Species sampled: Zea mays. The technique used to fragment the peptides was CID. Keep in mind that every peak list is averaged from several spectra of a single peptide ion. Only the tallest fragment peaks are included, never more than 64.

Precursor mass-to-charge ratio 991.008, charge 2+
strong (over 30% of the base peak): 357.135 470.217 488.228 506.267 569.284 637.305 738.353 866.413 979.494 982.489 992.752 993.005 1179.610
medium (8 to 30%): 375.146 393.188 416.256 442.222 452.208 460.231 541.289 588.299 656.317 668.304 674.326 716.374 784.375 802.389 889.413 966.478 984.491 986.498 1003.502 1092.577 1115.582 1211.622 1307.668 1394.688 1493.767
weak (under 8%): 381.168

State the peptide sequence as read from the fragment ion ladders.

Precursor (2+) at m/z 991.008: neutral mass 1980.001 Da.

The y-ion series, read from the C-terminus, with a start of 19.018 (water plus a proton):
y? 393.188: +374.170 = an unassigned stretch
y? 506.267: +113.079 = L/I
y? 637.305: +131.038 = M
y? 738.353: +101.048 = T
y? 866.413: +128.060 = Q
y? 979.494: +113.081 = L/I
y? 1092.577: +113.083 = L/I
y? 1179.610: +87.033 = S
y? 1307.668: +128.058 = Q
y? 1394.688: +87.020 = S
y? 1493.767: +99.079 = V
Mass difference, last y ion to MH+: 487.24 = an unassigned stretch

b series, read from the N-terminus, starting from a proton (1.007):
b? 375.146: +374.139 = an unassigned stretch
b? 488.228: +113.082 = L/I
b? 674.326: +186.098 = a gap that could be W, or S + V
b? 802.389: +128.063 = Q
b? 889.413: +87.024 = S
b? 1115.582: +226.169 = a mass that would fit L/I + L/I

That gives [gap 374.139]LVSQSLLQTML[gap 374.170]; these steps do not settle the rest. L = Leu or Ile.

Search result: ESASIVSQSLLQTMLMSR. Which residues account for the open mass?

374.139 Da is ESAS, whose residues add up to 374.144.
374.170 Da is MSR, whose residues add up to 374.174.
Peptide mass: 1980.002 Da (calculated).

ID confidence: 0.99
Peak annotations: 357.135 = b4-18 | 375.146 = b4 | 393.188 = y3 | 460.231 = a5 | 470.217 = b5-18 | 488.228 = b5 | 506.267 = y4 | 569.284 = b6-18 | 637.305 = y5 | 656.317 = b7-18 | 674.326 = b7 | 738.353 = y6 | 784.375 = b8-18 | 802.389 = b8 | 866.413 = y7 | 889.413 = b9 | 979.494 = y8 | 982.489 = precursor-17^2 | 984.491 = b10-18 | 1092.577 = y9 | 1115.582 = b11 | 1179.610 = y10 | 1307.668 = y11 | 1394.688 = y12 | 1493.767 = y13